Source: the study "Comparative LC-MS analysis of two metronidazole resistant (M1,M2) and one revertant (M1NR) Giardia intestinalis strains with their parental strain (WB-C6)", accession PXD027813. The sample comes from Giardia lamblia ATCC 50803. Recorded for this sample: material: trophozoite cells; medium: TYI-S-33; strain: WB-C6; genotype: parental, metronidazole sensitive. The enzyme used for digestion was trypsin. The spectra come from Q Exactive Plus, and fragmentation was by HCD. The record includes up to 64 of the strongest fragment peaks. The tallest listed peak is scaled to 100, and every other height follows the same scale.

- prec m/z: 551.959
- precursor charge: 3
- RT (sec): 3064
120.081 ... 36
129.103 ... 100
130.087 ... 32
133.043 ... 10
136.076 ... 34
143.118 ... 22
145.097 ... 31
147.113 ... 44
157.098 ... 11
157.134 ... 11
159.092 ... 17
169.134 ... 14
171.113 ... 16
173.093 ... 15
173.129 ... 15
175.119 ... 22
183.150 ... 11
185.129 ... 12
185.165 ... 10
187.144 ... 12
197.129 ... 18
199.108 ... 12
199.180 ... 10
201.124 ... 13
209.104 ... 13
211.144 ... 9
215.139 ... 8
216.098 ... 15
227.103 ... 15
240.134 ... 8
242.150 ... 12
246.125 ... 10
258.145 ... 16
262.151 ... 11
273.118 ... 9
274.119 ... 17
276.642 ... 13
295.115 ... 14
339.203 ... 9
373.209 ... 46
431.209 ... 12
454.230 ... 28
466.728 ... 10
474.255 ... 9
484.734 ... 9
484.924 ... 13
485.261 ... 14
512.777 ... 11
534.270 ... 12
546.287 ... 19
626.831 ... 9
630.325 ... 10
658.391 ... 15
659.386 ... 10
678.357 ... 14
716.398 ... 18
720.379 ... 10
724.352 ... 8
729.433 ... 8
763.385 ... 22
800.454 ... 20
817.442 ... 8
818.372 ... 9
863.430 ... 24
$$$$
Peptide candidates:
1. KSWLDSHGGVLTPEK 99%
Theoretical neutral mass: 1652.8522 Da; Bonds covered: 9 of 14; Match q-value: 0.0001; Observed mass: 1652.855 Da
Peak annotations: y1-H2O at 129.103, y1-NH3 at 130.087, y1 at 147.113, Imm-W at 159.092, b2-NH3 at 199.108, y2-H2O at 258.145, y3 at 373.209, y4 at 474.255, b9^2 at 484.734, y10^2 at 512.777, b10^2 at 534.270, precursor-NH3^3 at 546.287, y12^2 at 626.831, b5 at 630.325, y14^2 at 763.385, y8 at 800.454